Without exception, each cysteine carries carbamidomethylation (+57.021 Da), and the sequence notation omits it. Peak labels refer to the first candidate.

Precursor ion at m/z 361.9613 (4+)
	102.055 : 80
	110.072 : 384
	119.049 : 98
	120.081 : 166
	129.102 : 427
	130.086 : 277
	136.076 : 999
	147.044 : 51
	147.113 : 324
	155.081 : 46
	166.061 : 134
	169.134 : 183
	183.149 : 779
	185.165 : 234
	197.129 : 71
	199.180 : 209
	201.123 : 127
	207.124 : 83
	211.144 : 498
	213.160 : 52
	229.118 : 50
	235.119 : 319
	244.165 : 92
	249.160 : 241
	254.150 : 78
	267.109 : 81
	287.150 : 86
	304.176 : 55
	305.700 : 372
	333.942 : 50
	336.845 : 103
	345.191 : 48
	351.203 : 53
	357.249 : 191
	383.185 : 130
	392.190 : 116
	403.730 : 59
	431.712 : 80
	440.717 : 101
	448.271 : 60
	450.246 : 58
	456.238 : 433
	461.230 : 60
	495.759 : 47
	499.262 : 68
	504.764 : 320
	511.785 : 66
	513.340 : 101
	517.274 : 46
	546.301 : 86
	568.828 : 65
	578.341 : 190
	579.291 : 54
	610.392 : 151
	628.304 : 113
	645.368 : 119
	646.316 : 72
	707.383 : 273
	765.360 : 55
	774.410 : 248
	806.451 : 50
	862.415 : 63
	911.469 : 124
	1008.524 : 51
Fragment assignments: 183.149 a2, 211.144 b2, 456.238 y8^2+, 129.102 y1-H2O, 110.072 immonium H, 147.113 y1, 504.764 y9^2+, 130.086 y1-NH3, 774.410 y7, 911.469 y8, 645.368 y6, 336.845 y9^3+, 546.301 y5, 102.055 immonium E, 1008.524 y9, 495.759 y9-H2O^2+
Call: LPLLPHEVRGADK [firm, 99%]
Modified residues: none
Molecular formula: C65H109N19O18
Mass error: -2.6 ppm
Explained intensity: 41%
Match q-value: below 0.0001
Protein's organism: Mus musculus
Observed mass: 1443.816 Da

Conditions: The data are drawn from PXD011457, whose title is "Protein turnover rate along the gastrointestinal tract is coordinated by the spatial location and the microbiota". Organism: Mus musculus. The sample: fraction: SAX fraction pH 11. The enzyme used for digestion was trypsin. Fragmentation mode: HCD.